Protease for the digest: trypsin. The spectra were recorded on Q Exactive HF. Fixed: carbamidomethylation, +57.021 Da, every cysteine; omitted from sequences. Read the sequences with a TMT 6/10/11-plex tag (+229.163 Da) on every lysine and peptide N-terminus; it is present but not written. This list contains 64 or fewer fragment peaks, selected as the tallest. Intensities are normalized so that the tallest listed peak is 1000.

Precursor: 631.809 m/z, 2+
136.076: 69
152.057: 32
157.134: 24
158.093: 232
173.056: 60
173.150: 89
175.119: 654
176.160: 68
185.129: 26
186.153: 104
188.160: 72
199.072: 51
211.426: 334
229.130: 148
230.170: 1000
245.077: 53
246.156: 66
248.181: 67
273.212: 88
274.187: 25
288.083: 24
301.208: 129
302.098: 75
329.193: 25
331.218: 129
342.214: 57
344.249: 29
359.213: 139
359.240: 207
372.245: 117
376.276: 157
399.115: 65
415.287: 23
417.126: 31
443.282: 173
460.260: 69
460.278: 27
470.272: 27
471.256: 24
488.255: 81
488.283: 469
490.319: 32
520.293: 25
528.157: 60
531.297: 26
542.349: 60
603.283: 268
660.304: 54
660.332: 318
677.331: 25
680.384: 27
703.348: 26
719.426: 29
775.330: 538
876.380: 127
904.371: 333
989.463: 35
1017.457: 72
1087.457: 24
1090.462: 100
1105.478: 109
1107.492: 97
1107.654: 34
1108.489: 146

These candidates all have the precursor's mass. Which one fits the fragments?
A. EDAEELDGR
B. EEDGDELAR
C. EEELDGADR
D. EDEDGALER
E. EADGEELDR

EEDGDELAR, labeled B.

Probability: 99%
Labelled peaks:
157.134	internal LA-CO
158.093	y(1)-NH3
173.056	internal DG
175.119	y(1)
185.129	internal LA
229.130	y(2)-NH3
230.170	whole tag
245.077	internal ED
246.156	y(2)
288.083	internal DGD
302.098	internal EDG
331.218	a(1)
342.214	y(3)-NH3
359.213	b(1)
359.240	y(3)
417.126	internal EDGD
460.260	a(2)
470.272	y(4)-H2O
471.256	y(4)-NH3
488.255	b(2)
488.283	y(4)
603.283	b(3)
660.304	b(4)
660.332	y(6)
775.330	b(5)
876.380	a(6)
904.371	b(6)
989.463	a(7)
1017.457	b(7)